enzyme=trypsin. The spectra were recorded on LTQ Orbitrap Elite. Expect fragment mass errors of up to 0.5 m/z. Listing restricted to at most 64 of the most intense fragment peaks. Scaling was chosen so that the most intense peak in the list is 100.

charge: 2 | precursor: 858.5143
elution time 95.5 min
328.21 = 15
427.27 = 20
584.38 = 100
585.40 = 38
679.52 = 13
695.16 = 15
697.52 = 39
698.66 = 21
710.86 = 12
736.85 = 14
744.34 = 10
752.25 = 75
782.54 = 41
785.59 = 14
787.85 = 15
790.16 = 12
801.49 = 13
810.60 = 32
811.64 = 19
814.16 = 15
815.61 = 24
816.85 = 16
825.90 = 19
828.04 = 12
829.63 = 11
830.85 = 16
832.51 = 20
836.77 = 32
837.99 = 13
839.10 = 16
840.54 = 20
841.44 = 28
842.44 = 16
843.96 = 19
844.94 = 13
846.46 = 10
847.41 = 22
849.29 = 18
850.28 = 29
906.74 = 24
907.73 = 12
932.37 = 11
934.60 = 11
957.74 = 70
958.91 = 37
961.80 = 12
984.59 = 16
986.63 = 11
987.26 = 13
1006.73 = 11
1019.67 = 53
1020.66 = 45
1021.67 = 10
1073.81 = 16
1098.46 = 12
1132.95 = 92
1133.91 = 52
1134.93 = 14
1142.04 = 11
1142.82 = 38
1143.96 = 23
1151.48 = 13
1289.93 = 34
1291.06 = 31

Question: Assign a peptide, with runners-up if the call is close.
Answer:
1) NVNVFK(cam)FIIPQIVK, 0.90

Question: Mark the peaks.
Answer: {"y_5": 584.38, "y_6": 697.52, "y_7": 810.60, "y_8": 957.74, "y_9": 1142.82, "y_10": 1289.93, "y_11^2": 695.16, "y_12^2": 752.25, "b_3": 328.21, "b_4": 427.27, "b_8": 1019.67, "y_6-18 or b_11^2": 679.52, "y_5 13C": 585.40, "y_6 13C": 698.66, "y_7 13C": 811.64, "y_8 13C": 958.91, "y_9 13C": 1143.96, "y_10 13C": 1291.06}

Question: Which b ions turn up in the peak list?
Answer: b3, b4 and b8.

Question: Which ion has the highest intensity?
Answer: m/z 584.38 represents y_5, namely the last 5 residues (PQIVK), charge 1+.